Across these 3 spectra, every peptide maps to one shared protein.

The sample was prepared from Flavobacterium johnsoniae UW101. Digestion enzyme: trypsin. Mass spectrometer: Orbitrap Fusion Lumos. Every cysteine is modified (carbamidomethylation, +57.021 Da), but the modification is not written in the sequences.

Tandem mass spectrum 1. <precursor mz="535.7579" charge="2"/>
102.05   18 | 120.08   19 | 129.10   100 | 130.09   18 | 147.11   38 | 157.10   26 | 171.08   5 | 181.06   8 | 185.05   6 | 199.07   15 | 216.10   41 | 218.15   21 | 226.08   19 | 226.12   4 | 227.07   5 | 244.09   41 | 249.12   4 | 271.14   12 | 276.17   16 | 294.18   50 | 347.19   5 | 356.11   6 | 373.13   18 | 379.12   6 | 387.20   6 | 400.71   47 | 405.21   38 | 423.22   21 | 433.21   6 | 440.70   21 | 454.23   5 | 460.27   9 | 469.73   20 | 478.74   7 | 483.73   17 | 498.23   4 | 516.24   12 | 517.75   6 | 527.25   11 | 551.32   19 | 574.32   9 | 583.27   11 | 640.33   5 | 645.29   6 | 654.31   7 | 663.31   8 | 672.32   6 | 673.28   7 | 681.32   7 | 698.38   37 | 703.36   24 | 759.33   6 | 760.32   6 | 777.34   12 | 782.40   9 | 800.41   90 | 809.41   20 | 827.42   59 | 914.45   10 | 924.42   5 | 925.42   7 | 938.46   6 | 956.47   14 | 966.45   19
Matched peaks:
147.11	y1 +K
294.18	y2 +F
423.22	y3 +E
551.32	y4 +K
698.38	y5 +F
827.42	y6 +E
956.47	y7 +E
478.74	y7(2+)
244.09	b2 +NE
373.13	b3 +E
777.34	b6 +FKE
129.10	y1-H2O
130.09	y1-NH3
276.17	y2-H2O
405.21	y3-H2O
809.41	y6-H2O
938.46	y7-H2O
469.73	y7-H2O(2+)
226.08	b2-H2O
227.07	b2-NH3
356.11	b3-NH3
759.33	b6-H2O
760.32	b6-NH3
216.10	a2
527.25	p-NH3(2+)
102.05	immonium E
120.08	immonium F
Candidate: NEEFKEFK
How sure: almost certain

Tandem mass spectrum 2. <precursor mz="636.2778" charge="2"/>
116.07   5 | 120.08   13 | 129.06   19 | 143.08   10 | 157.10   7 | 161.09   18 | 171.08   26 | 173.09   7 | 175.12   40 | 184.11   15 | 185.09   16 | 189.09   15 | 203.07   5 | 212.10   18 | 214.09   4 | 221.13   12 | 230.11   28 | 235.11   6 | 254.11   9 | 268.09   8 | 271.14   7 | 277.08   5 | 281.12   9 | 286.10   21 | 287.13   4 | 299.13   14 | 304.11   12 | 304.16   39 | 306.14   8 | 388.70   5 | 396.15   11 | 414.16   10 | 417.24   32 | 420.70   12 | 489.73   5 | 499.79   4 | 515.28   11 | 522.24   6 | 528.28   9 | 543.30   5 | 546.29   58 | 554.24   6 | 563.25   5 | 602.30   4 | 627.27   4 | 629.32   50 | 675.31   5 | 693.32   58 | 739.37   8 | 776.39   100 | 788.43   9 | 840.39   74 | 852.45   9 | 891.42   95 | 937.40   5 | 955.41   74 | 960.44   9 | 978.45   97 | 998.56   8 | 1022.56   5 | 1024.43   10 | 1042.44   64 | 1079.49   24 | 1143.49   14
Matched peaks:
175.12	y1 +R
304.16	y2 +E
417.24	y3 +I
546.29	y4 +E
693.32	y5 +M(+15.99)
840.39	y6 +F
420.70	y6(2+)
955.41	y7 +D
1042.44	y8 +S
1143.49	y9 +T
129.06	b2 +GA
230.11	b3 +T
287.13	y2-NH3
528.28	y4-H2O
629.32	y5-CH4SO
675.31	y5-H2O
776.39	y6-CH4SO
388.70	y6-CH4SO(2+)
891.42	y7-CH4SO
937.40	y7-H2O
978.45	y8-CH4SO
1024.43	y8-H2O
1079.49	y9-CH4SO
563.25	y9-H2O(2+)
212.10	b3-H2O
299.13	b4-H2O
414.16	b5-H2O
627.27	p-H2O(2+)
161.09	TS-CO internal
171.08	TS-H2O internal
173.09	AT internal
189.09	TS internal
203.07	SD internal
277.08	M(+15.99)E internal
286.10	TSD-H2O internal
304.11	TSD internal
120.08	immonium F
Candidate: GATSDFM(+15.99)EIER
How sure: almost certain

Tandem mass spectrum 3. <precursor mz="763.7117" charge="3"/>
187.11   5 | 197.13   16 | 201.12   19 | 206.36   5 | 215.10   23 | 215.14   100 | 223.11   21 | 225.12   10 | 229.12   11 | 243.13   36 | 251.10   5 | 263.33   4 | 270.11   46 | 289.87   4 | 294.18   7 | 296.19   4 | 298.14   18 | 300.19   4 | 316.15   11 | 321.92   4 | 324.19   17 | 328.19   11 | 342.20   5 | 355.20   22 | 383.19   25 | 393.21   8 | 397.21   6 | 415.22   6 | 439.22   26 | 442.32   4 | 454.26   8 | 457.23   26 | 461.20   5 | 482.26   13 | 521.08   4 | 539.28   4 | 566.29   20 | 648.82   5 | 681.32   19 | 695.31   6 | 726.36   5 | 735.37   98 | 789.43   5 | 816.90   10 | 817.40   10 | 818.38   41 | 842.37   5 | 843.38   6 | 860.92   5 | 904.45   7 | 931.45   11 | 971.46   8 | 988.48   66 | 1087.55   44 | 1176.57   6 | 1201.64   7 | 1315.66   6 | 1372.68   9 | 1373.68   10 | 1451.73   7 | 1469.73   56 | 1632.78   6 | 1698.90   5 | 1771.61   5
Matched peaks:
294.18	y2 +FK
566.29	y5 +TGN
681.32	y6 +D
818.38	y7 +H
931.45	y8 +L
988.48	y9 +G
1087.55	y10 +V
1315.66	y12 +DI
1372.68	y13 +G
1469.73	y14 +P
735.37	y14(2+)
816.90	y15(2+) +Y
243.13	b2 +EI
342.20	b3 +V
457.23	b4 +D
971.46	y9-NH3
1451.73	y14-H2O
726.36	y14-H2O(2+)
225.12	b2-H2O
324.19	b3-H2O
439.22	b4-H2O
215.14	a2
187.11	VD-CO internal
201.12	IS internal
215.10	VD internal
223.11	SY-CO internal
229.12	DI internal
251.10	SY internal
270.11	PGD internal
298.14	DIS-H2O internal
316.15	DIS internal
328.19	IVD internal
383.19	PGDI internal
415.22	VDIS internal
482.26	PGDIV internal
539.28	PGDIVG internal
817.40	y15(2+)+i
1373.68	y13+i
Candidate: EIVDISYPGDIVGLHDTGNFK
How sure: almost certain

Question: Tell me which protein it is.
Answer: Peptide chain release factor 3 (prfC, A5FIJ7).

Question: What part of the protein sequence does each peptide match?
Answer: GATSDFMEIER (51-61), EIVDISYPGDIVGLHDTGNFK (352-372), NEEFKEFK (479-486).

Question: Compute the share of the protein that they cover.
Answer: Out of 530 residues, 40; that is 8%.